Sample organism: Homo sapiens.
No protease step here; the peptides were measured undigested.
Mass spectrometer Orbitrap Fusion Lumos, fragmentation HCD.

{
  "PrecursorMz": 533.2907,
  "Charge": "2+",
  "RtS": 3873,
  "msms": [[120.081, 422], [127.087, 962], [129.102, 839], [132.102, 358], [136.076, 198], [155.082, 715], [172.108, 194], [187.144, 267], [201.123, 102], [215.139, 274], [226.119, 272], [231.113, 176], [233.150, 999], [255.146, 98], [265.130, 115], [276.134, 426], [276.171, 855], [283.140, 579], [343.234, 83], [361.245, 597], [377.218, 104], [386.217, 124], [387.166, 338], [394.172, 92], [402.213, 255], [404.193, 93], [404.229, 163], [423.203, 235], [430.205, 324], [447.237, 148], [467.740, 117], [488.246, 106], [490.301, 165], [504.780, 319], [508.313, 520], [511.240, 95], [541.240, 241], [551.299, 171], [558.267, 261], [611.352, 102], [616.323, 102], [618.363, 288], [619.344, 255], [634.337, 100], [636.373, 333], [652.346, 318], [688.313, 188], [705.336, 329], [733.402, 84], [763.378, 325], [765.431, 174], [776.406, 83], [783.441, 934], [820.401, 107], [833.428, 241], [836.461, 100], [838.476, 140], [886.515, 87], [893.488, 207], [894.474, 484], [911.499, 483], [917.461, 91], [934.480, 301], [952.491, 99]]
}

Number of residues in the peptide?
Length: 9 residues.

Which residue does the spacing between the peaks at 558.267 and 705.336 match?
The peaks are 147.069 apart, matching phenylalanine (F) with residue mass 147.068.

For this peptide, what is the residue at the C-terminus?
The residue is leucine or isoleucine (L/I).

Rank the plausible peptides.
GPQFQFKTI
Assignment confidence: 99%

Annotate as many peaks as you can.
132.102 = y1, 233.150 = y2, 361.245 = y3, 508.313 = y4, 636.373 = y5, 783.441 = y6, 911.499 = y7, 504.780 = y8++, 155.082 = b2, 283.140 = b3, 430.205 = b4, 558.267 = b5, 705.336 = b6, 833.428 = b7, 934.480 = b8, 467.740 = b8++, 215.139 = y2-H2O, 343.234 = y3-H2O, 490.301 = y4-H2O, 618.363 = y5-H2O, 619.344 = y5-NH3, 765.431 = y6-H2O, 893.488 = y7-H2O, 894.474 = y7-NH3, 265.130 = b3-H2O, 541.240 = b5-NH3, 688.313 = b6-NH3, 917.461 = b8-NH3, 127.087 = a2, 255.146 = a3, 402.213 = a4, 226.119 = internal PQ, 276.134 = internal QF, 276.171 = internal FK, 377.218 = internal FKT, 404.193 = internal QFQ, 404.229 = internal QFK, 423.203 = internal FQF, 551.299 = internal FQFK, 776.406 = internal PQFQFK, 120.081 = imm. F

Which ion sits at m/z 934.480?
Peak m/z 934.480 -> b8: the first 8 residues (GPQFQFKT), charge 1+.

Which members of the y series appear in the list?
y1, y2, y3, y4, y5, y6, y7 and y8.

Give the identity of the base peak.
mz=233.150; ion=y2; description=the last 2 residues (TI), charge 1+